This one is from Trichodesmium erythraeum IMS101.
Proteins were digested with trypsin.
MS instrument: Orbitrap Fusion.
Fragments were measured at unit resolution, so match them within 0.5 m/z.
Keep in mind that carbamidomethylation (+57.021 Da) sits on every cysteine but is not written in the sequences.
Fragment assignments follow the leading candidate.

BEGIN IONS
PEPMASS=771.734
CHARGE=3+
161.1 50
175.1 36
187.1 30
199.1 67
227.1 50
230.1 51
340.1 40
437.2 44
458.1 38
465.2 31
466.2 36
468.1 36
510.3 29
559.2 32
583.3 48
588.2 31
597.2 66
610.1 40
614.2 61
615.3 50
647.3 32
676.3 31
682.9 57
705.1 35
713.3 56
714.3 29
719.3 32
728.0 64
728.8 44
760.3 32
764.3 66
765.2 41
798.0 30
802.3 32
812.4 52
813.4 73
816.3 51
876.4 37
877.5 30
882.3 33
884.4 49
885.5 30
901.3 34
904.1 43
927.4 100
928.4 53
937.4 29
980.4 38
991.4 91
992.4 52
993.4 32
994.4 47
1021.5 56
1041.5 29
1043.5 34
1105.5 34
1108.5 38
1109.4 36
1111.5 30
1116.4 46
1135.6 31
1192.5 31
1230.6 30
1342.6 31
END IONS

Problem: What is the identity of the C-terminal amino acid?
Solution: R (arginine).

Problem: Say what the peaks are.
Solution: 175.1 y1 +R, 466.2 y3 +QY, 764.3 y6 +GQL, 901.3 y7 +H, 1116.4 y9 +TN, 1342.6 y11 +LL, 813.4 y14^2 +GLL, 1043.5 y18^2, 559.2 b5, 765.2 y6 13C

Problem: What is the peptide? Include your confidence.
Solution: {"LDQDSEGLLLLTNHGQLQYR": "very strong"}

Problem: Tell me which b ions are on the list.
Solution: b5.

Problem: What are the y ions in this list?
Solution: y1, y3, y6, y7, y9, y11, y14 and y18.

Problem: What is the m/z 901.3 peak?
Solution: The peak at m/z 901.3 is the ion y7, which here means the last 7 residues (HGQLQYR), charge 1+.